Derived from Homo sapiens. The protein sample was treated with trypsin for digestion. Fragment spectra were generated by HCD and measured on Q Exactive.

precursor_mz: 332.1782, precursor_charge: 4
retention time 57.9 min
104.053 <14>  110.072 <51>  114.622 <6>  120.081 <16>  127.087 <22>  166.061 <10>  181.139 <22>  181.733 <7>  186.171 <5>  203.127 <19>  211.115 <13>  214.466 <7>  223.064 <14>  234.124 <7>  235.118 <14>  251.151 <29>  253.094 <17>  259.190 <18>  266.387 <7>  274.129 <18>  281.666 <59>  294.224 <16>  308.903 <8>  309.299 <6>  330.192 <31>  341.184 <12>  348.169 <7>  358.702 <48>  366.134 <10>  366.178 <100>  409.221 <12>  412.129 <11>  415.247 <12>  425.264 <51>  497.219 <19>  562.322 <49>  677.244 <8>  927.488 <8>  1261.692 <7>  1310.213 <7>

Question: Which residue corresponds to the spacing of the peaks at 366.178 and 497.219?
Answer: The spacing of 131.041 matches methionine (M), whose residue mass is 131.040.

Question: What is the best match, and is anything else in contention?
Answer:
- LHDMLGPHMLR(+6), firm

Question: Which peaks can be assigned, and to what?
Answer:
  104.053 imm(M)
  110.072 imm(H)
  181.139 y1
  235.118 int. PH
  251.151 b2
  253.094 int. HD
  281.666 y4 2+
  294.224 y2
  330.192 y5 2+
  348.169 b3-H2O
  358.702 y6 2+
  366.178 b3
  415.247 y7 2+
  425.264 y3
  497.219 b4
  562.322 y4

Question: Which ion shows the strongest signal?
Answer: m/z 366.178 is identified as b3, representing the first 3 residues (LHD), charge 1+.

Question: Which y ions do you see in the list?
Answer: y1, y2, y3, y4, y5, y6 and y7.